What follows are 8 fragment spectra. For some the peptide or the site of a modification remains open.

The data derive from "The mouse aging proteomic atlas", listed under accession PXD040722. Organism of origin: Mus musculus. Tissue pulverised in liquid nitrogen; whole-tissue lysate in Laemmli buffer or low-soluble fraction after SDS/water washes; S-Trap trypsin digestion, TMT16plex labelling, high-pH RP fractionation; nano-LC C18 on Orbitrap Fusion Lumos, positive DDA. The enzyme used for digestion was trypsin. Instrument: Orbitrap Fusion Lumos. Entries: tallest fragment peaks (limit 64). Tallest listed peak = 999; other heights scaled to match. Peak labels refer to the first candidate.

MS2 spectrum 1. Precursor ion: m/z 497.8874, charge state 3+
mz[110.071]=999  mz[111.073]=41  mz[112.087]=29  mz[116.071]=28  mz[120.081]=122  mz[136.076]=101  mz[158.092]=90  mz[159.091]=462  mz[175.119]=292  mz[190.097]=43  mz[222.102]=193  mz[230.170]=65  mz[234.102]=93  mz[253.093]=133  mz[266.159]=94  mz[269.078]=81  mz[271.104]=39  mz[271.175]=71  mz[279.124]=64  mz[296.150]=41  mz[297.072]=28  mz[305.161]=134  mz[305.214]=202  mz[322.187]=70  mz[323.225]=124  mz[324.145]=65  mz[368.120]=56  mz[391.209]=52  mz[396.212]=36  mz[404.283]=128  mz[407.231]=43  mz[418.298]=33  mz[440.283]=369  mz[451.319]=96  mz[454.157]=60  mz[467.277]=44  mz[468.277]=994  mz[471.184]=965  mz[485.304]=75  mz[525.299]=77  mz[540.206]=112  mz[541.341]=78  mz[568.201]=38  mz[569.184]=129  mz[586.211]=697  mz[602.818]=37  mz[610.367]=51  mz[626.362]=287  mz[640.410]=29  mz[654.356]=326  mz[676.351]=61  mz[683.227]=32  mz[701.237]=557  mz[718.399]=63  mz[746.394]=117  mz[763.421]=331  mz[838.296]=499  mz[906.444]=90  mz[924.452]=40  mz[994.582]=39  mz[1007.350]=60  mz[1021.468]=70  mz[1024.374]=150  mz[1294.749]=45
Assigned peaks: 175.119 y1 +R, 322.187 y2 +F, 471.184 y3 +C[+45.9877], 586.211 y4 +N[+0.9840], 701.237 y5 +D, 838.296 y6 +H, 1024.374 y7 +W, 468.277 b1 +[+304.2071]-Y, 654.356 b2 +W, 396.212 b3^2 +H, 906.444 b4 +D, 1021.468 b5 +N[+0.9840], 158.092 y1-NH3, 305.161 y2-NH3, 454.157 y3-NH3, 568.201 y4-H2O, 569.184 y4-NH3, 683.227 y5-H2O, 1007.350 y7-NH3, 440.283 a1, 626.362 a2, 763.421 a3, 253.093 int HD, 269.078 int C[+45.9877]F-CO, 296.150 int WH-CO, 297.072 int C[+45.9877]F, 324.145 int WH, 368.120 int HDN[+0.9840], 110.071 H immonium, 112.087 R-NH3 immonium, 120.081 F immonium, 136.076 Y immonium, 159.091 W immonium, 305.214 cleaved tag
Interpretation: [+304.2071]-YWHDN[+0.9840]C[+45.9877]FR
ID confidence: 90%

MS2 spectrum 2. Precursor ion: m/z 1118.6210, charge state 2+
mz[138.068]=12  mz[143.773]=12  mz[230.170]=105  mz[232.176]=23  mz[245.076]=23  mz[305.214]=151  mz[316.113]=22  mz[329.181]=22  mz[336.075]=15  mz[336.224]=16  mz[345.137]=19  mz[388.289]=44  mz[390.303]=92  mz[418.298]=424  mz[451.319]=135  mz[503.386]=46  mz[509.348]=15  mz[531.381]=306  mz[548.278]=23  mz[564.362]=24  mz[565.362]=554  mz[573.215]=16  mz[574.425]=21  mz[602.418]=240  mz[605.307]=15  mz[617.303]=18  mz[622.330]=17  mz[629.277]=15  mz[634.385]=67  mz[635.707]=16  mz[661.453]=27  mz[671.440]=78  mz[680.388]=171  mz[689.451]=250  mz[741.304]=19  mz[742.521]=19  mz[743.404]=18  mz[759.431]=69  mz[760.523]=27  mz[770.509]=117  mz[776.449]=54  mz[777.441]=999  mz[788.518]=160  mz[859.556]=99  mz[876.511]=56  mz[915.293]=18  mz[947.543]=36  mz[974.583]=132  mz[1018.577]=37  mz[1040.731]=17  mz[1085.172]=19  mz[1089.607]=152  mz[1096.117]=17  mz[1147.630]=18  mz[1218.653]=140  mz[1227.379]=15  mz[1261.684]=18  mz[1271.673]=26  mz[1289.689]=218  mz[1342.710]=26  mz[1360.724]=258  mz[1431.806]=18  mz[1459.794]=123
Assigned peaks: 451.319 y1 +K[TMTpro], 565.362 y2 +N, 680.388 y3 +N[Deamidated], 777.441 y4 +P, 876.511 y5 +V, 947.543 y6 +A, 1018.577 y7 +A, 1147.630 y8 +E, 418.298 b1 +[TMTpro]-L, 531.381 b2 +I, 602.418 b3 +A, 689.451 b4 +S, 788.518 b5 +V, 859.556 b6 +A, 974.583 b7 +D, 1089.607 b8 +D, 1218.653 b9 +E, 1289.689 b10 +A, 1360.724 b11 +A, 1459.794 b12 +V, 759.431 y4-H2O, 671.440 b4-H2O, 770.509 b5-H2O, 1271.673 b10-H2O, 1342.710 b11-H2O, 390.303 a1, 503.386 a2, 574.425 a3, 661.453 a4, 760.523 a5, 1431.806 a12, 245.076 int DE, 316.113 int DEA, 329.181 int ASVA, 305.214 cleaved tag
Interpretation: [TMTpro]-LIASVADDEAAVPN[Deamidated]NK[TMTpro]
ID confidence: 99%
Modifications: a TMTpro tag on the N-terminus, deamidation on N14 and a TMTpro tag on K16 | Explained intensity: 88% | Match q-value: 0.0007

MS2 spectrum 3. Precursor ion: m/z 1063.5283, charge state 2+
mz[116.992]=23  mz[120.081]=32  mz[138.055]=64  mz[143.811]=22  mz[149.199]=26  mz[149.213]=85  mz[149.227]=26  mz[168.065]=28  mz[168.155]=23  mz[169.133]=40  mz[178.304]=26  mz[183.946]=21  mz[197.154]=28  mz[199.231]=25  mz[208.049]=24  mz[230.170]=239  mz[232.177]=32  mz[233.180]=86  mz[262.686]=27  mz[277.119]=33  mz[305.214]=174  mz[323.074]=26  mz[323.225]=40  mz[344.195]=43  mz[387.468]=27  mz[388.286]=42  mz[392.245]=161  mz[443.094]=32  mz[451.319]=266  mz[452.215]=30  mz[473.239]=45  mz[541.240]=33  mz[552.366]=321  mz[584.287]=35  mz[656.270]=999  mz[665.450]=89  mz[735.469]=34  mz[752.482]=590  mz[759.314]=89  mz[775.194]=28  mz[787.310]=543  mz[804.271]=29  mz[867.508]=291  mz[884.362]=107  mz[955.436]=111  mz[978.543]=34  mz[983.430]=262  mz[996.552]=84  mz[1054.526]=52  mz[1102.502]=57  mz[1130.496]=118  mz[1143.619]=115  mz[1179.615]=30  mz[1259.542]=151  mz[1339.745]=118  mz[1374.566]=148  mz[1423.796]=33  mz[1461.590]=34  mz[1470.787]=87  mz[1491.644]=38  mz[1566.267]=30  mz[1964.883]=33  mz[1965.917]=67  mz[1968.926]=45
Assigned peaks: 451.319 y1 +K[+304.2071], 552.366 y2 +T, 665.450 y3 +I, 752.482 y4 +S, 867.508 y5 +N[+0.9840], 996.552 y6 +E, 1143.619 y7 +F, 1339.745 y9 +PV, 1470.787 y10 +M, 392.245 b1 +[+304.2071]-S, 541.240 b2 +C[+45.9877], 656.270 b3 +D, 787.310 b4 +M, 884.362 b5 +P, 983.430 b6 +V, 1130.496 b7 +F, 1259.542 b8 +E, 1374.566 b9 +N[+0.9840], 1461.590 b10 +S, 978.543 y6-H2O, 759.314 a4, 955.436 a6, 1102.502 a7, 1054.526 precursor-H2O^2, 277.119 int FE, 344.195 int PVF, 473.239 int PVFE, 120.081 F immonium, 305.214 cleaved tag
Interpretation: [+304.2071]-SC[+45.9877]DMPVFEN[+0.9840]SITK[+304.2071]
ID confidence: 90%

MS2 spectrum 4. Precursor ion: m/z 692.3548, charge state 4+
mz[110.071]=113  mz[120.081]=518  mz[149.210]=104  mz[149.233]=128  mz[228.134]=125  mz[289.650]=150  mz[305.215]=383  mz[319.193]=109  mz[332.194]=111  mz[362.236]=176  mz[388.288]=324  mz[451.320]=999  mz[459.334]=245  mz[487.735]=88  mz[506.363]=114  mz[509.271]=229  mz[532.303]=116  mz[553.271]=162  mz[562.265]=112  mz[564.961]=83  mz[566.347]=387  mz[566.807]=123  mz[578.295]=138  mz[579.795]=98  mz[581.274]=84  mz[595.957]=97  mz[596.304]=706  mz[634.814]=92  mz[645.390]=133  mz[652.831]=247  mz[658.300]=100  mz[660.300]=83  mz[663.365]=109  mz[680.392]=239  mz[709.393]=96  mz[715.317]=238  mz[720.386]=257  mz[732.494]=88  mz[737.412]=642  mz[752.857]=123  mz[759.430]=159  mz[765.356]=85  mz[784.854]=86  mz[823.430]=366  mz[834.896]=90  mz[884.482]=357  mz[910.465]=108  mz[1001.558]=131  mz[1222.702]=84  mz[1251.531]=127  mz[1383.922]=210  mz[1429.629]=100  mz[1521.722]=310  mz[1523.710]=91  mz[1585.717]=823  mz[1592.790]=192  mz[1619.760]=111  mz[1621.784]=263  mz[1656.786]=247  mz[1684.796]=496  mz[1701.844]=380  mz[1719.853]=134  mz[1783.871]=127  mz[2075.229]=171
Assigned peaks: 451.320 y1 +K[TMTpro], 566.347 y2 +D, 680.392 y3 +N, 737.412 y4 +G, 884.482 y5 +F, 1701.844 y13, 362.236 b1 +[TMTpro]-G, 509.271 b2 +M[Oxidation], 596.304 b3 +S, 709.393 b4 +L, 823.430 b5 +N, 1429.629 b10, 1585.717 b12 +VG, 1684.796 b13 +V, 663.365 y3-NH3, 720.386 y4-NH3, 532.303 b3-CH4SO, 578.295 b3-H2O, 645.390 b4-CH4SO, 759.430 b5-CH4SO, 1001.558 b7-CH4SO, 1521.722 b12-CH4SO, 1719.853 b14-CH4SO, 1656.786 a13, 228.134 int LN, 120.081 F immonium, 305.215 cleaved tag
Interpretation: [TMTpro]-GM[Oxidation]SLNLEPDNVGVVVFGNDK[TMTpro] + a calcium ion in place of two protons (+37.947 Da) (site open)
ID confidence: 90%

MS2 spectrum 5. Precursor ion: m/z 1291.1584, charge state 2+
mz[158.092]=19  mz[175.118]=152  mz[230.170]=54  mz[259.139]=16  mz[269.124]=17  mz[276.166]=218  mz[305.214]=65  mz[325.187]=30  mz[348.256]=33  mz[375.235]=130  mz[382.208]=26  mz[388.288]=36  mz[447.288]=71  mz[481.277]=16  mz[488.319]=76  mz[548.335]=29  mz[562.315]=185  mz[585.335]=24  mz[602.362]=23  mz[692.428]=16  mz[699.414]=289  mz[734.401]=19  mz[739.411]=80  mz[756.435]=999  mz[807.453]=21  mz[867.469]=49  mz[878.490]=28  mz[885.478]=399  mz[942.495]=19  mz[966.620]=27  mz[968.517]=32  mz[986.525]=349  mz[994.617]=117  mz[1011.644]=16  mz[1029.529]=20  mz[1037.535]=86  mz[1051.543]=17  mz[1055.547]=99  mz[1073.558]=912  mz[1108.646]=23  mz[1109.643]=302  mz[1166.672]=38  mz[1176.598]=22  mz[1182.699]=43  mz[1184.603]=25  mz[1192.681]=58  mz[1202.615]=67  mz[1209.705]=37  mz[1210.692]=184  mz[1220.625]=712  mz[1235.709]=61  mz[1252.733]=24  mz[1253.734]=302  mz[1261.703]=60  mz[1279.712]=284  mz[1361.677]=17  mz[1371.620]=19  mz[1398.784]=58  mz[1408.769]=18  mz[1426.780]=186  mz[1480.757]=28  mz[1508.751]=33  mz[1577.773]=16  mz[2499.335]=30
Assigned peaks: 175.118 y1 +R, 276.166 y2 +T, 375.235 y3 +V, 488.319 y4 +L, 602.362 y5 +N, 699.414 y6 +P, 756.435 y7 +G, 885.478 y8 +E, 986.525 y9 +T, 1073.558 y10 +S, 1220.625 y11 +F, 1371.620 y12 +C[+47.9847], 447.288 b2 +[+304.2071]-AA, 562.315 b3 +D, 994.617 b4 +K[+304.2071], 1109.643 b5 +D, 1210.692 b6 +T, 1361.677 b7 +C[+47.9847], 1508.751 b8 +F, 158.092 y1-NH3, 259.139 y2-NH3, 585.335 y5-NH3, 739.411 y7-NH3, 867.469 y8-H2O, 968.517 y9-H2O, 1055.547 y10-H2O, 1202.615 y11-H2O, 1192.681 b6-H2O, 1577.773 b9-H2O, 348.256 a1, 966.620 a4, 1182.699 a6, 1480.757 a8, 269.124 int GPN, 325.187 int PNL, 382.208 int GPNL, 548.335 int DK[+304.2071], 734.401 int ADK[+304.2071]D, 305.214 cleaved tag
Interpretation: [+304.2071]-AADK[+304.2071]DTC[+47.9847]FSTEGPNLVTR
ID confidence: 40%

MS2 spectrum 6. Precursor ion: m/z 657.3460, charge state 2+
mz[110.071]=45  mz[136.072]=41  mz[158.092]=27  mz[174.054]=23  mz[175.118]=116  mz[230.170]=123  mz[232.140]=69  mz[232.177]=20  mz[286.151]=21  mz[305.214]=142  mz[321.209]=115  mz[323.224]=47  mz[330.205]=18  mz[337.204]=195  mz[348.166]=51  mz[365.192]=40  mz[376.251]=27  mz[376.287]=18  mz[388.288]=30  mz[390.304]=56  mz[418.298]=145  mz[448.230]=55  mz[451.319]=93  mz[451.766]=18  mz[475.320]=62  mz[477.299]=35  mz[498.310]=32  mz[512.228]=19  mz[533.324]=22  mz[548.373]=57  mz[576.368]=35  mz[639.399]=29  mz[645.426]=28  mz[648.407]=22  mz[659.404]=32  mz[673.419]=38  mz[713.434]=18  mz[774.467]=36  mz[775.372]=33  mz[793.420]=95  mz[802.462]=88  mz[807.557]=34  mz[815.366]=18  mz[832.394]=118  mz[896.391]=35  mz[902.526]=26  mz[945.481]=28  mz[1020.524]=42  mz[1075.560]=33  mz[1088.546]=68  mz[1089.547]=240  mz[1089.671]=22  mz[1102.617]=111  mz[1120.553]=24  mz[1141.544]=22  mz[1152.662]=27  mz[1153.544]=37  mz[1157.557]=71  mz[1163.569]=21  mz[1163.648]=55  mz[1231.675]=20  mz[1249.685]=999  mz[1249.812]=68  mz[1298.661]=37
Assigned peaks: 175.118 y1 +R, 365.192 y2 +W[Trp->Kynurenin], 512.228 y3 +M[Oxidation], 896.391 y7, 418.298 b1 +[TMTpro]-L, 475.320 b2 +G, 673.419 b4 +PT, 802.462 b5 +E, 158.092 y1-NH3, 348.166 y2-NH3, 448.230 y3-CH4SO, 775.372 y6-CH4SO, 832.394 y7-CH4SO, 390.304 a1, 645.426 a4, 774.467 a5, 305.214 cleaved tag
Interpretation: [TMTpro]-LGPTEM[Oxidation]W[Trp->Kynurenin]R
ID confidence: 90%
Modifications: a TMTpro tag on the N-terminus, oxidation on M6 and oxidation to kynurenine on W7 | Explained intensity: 25% | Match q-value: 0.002

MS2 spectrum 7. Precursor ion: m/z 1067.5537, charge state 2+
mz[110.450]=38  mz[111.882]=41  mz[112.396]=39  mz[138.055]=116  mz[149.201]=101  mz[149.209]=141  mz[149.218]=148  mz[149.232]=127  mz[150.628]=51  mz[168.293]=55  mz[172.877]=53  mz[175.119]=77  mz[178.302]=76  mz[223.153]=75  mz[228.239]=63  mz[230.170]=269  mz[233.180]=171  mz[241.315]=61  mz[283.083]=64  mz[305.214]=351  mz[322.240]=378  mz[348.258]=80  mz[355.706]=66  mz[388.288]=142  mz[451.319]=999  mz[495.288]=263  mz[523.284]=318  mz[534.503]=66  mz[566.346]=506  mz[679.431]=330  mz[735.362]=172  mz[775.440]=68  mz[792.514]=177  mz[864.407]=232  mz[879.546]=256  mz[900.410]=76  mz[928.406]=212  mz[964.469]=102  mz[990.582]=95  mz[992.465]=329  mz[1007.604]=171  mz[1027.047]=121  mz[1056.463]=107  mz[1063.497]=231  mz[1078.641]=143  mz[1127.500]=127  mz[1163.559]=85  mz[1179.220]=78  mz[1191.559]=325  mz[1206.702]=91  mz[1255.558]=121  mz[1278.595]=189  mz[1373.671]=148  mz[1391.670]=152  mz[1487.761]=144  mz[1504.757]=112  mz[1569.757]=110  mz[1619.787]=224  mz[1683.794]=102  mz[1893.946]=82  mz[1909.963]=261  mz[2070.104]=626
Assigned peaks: 451.319 y1 +K[TMTpro], 566.346 y2 +D, 679.431 y3 +I, 792.514 y4 +L, 879.546 y5 +S, 1007.604 y6 +Q, 1078.641 y7 +A, 1206.702 y8 +Q, 523.284 b1 +[TMTpro]-W[Dioxidation], 928.406 b4 +M[Oxidation]EE, 1056.463 b5 +Q, 1127.500 b6 +A, 1255.558 b7 +Q, 1683.794 b11, 990.582 y6-NH3, 735.362 b3-CH4SO, 864.407 b4-CH4SO, 992.465 b5-CH4SO, 1063.497 b6-CH4SO, 1191.559 b7-CH4SO, 1278.595 b8-CH4SO, 1391.670 b9-CH4SO, 1504.757 b10-CH4SO, 1619.787 b11-CH4SO, 495.288 a1, 900.410 a4, 305.214 cleaved tag
Interpretation: [TMTpro]-W[Dioxidation]M[Oxidation]EEQAQSLIDK[TMTpro]
ID confidence: 90%
Modifications: a TMTpro tag on the N-terminus, dioxidation on W1, oxidation on M2 and a TMTpro tag on K12 | Explained intensity: 60% | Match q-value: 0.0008

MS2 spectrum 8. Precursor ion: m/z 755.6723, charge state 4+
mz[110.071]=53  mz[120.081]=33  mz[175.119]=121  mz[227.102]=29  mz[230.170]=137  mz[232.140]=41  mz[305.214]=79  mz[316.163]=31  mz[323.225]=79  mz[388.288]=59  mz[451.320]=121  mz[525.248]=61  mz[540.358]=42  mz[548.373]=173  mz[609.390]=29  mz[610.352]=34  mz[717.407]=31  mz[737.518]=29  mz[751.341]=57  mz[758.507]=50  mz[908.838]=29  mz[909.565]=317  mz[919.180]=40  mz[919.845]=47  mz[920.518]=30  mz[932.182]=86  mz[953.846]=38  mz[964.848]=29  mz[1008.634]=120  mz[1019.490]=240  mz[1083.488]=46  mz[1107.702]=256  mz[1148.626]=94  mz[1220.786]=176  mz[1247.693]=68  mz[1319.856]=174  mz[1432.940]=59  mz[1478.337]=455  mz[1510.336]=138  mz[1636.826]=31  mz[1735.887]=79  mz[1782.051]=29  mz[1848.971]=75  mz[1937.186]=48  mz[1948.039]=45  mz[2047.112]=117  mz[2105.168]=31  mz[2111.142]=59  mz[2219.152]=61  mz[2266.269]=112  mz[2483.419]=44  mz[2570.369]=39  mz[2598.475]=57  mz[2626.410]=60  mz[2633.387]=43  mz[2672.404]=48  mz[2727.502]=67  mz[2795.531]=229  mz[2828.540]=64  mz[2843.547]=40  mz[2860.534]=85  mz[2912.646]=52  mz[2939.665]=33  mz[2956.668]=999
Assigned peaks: 175.119 y1 +R, 1083.488 y10, 737.518 b1 +[TMTpro]-K[TMTpro], 909.565 b3 +GD, 1008.634 b4 +V, 1107.702 b5 +V, 1220.786 b6 +I, 1319.856 b7 +V, 1432.940 b8 +L, 1937.186 b12, 2828.540 b21-NH3, 1510.336 precursor^2, 120.081 F immonium, 305.214 cleaved tag
Interpretation: [TMTpro]-K[TMTpro]GDVVIVLTGW[Trp->Kynurenin]RP[Oxidation]GSGFTNTMR
ID confidence: 30%
Other possibilities: [TMTpro]-K[TMTpro]GDVVIVLTGW[Trp->Kynurenin]RPGSGFTNTM[Oxidation]R (prob. 5%)